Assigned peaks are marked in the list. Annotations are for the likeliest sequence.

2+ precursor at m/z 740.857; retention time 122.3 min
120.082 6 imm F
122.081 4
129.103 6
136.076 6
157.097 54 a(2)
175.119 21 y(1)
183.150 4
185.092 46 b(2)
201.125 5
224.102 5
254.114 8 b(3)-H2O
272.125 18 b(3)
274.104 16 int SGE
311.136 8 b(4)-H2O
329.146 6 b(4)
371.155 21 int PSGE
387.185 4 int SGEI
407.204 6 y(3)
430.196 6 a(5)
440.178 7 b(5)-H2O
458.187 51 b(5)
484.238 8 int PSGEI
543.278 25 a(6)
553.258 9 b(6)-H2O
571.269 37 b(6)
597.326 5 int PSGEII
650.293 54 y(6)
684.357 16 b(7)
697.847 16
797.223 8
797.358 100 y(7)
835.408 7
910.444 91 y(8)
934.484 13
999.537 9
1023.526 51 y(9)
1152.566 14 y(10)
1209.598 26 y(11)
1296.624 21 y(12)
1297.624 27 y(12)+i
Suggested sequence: SPSGEIIFGGETMR
Est. probability: 99%
Runners-up: none close
Elemental formula: C63H101N17O22S
Intensity explained: 90%

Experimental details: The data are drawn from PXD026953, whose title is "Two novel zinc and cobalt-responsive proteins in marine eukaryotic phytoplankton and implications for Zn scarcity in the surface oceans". The study asks how marine diatoms respond at the proteome level to scarce zinc and cobalt, and identifies two Zn/Co responsive proteins (ZCRP-A and ZCRP-B). In this dataset, Thalassiosira pseudonana cultures grown with added zinc (no cobalt) or with a range of added cobalt (no zinc) were analysed by label-free global proteomics. enzyme=trypsin. Mass spectrometer: Q Exactive.